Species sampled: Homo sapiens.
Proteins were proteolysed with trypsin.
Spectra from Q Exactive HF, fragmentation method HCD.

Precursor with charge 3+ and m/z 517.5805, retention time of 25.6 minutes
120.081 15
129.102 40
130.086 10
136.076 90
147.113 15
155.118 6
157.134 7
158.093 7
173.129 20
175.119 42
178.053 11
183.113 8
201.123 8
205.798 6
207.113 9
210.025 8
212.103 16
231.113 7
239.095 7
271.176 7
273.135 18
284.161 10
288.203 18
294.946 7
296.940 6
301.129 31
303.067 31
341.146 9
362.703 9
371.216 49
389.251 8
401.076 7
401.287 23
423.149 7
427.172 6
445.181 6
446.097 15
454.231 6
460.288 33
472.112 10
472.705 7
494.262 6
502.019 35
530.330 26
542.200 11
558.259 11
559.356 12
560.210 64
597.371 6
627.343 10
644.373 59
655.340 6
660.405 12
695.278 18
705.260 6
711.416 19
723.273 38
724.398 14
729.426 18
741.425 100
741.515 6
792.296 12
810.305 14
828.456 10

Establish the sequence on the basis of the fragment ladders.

For the precursor at m/z 517.5805 in charge state 3+, the neutral mass is 1549.720 Da.

y fragments, read from the C-terminus, starting with one water and one proton (19.018):
y1 175.119: +156.101 = R
y2 288.203: +113.084 = L/I
y3 401.287: +113.084 = L/I
y4 530.330: +129.043 = E
y5 644.373: +114.043 = N
y6 741.425: +97.052 = P
y7 828.456: +87.031 = S
Going from the last y ion to the whole peptide (MH+): 722.27 = a stretch of undetermined residues

We read the b series from the N-terminus, starting from a proton (1.007):
b2 301.129: +300.122 = a gap (could be H + Y, or N + W, in either order)
b4 445.181: +144.052 = a gap (could be G + S, in either order)
b5 560.210: +115.029 = D
b6 723.273: +163.063 = Y
b7 810.305: +87.032 = S

Result: [300.122 Da][144.052 Da]DYSPNELLR, incomplete where a mass is shown. L is written for L/I.

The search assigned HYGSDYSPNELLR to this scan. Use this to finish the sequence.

Gap 300.122 -> HY (300.122)
Gap 144.052 -> GS (144.053)
Total: 1549.716 Da calculated, 1549.720 Da from the precursor.

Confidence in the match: 99%
Interpreted peaks: y6 at 741.425, immonium Y at 136.076, b5 at 560.210, y5 at 644.373, y6²⁺ at 371.216, y1 at 175.119, b6 at 723.273, b2 at 301.129, y4 at 530.330, y3 at 401.287, y2 at 288.203, a2 at 273.135, a6 at 695.278, internal PN at 212.103, y6-NH3 at 724.398, b7 at 810.305, b7-H2O at 792.296, b5-H2O at 542.200, y5-NH3 at 627.343, y7 at 828.456, y6-NH3²⁺ at 362.703, internal PNE at 341.146, y1-NH3 at 158.093, y2-NH3 at 271.176, internal YGSD at 423.149, b4 at 445.181, b6-H2O at 705.260, internal PNEL at 454.231, b4-H2O at 427.172